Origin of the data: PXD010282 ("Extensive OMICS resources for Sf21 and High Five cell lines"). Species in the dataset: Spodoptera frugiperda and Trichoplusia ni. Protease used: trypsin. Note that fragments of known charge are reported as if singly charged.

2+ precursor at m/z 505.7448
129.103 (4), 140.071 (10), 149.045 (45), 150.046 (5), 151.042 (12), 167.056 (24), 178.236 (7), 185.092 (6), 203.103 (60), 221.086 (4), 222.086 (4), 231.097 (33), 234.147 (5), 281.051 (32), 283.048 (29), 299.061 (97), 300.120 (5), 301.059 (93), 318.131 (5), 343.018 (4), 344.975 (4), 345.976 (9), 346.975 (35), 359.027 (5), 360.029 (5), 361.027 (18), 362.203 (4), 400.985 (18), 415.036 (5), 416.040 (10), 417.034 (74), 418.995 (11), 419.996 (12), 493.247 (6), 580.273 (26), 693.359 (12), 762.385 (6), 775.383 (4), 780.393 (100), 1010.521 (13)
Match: TESLSMQSK, probability 0.99
Calculated monoisotopic mass: 1009.4750 Da | Precursor error: +0.0 ppm | Backbone bonds with an ion: 6 of 8 | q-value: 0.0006 | Order not fixed by the main ion series: T1-E2, S8-K9
Annotation:
129.103 4 y1-H2O+
140.071 10 unassigned
149.045 45 unassigned
150.046 5 unassigned
151.042 12 unassigned
167.056 24 unassigned
178.236 7 unassigned
185.092 6 unassigned
203.103 60 a2+
221.086 4 unassigned
222.086 4 unassigned
231.097 33 b2+
234.147 5 y2+
281.051 32 unassigned
283.048 29 unassigned
299.061 97 unassigned
300.120 5 b3-H2O+
301.059 93 unassigned
318.131 5 b3+
343.018 4 unassigned
344.975 4 unassigned
345.976 9 unassigned
346.975 35 unassigned
359.027 5 unassigned
360.029 5 unassigned
361.027 18 unassigned
362.203 4 y3+
400.985 18 unassigned
415.036 5 unassigned
416.040 10 unassigned
417.034 74 unassigned
418.995 11 unassigned
419.996 12 unassigned
493.247 6 y4+
580.273 26 y5+
693.359 12 y6+
762.385 6 y7-H2O+
775.383 4 unassigned
780.393 100 y7+
1010.521 13 unassigned